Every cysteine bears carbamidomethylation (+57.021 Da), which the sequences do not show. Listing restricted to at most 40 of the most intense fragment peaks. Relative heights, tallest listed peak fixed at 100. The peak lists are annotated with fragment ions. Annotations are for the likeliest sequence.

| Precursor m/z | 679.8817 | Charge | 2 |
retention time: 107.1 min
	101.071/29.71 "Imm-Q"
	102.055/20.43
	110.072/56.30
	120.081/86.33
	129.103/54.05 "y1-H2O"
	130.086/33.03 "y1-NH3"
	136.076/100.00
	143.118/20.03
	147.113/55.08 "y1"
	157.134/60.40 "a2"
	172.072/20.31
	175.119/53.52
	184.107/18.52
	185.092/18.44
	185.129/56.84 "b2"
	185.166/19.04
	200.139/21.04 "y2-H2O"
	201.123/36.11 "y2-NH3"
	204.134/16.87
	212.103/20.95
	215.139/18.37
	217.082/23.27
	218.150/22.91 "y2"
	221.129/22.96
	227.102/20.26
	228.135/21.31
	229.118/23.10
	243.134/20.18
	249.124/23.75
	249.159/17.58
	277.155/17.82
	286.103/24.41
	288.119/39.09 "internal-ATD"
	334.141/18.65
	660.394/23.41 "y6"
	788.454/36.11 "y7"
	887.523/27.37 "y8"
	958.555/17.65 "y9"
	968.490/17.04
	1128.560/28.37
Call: LATDAVQLDLTAK (prob. 99%)
Mods: none; Theoretical neutral mass: 1357.7453 Da; Precursor error: +2.6 ppm; Matched intensity: 41%; Organism: Caenorhabditis elegans; Neutral mass: 1357.749 Da; Order taken from the database: L1-A2, T3-D4, L8-T11

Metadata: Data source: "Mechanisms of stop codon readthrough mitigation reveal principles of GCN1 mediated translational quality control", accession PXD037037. The study's record names Caenorhabditis elegans and Homo sapiens. Digestion: trypsin. Mass spectrometer: Q Exactive HF. Fragmentation method: HCD.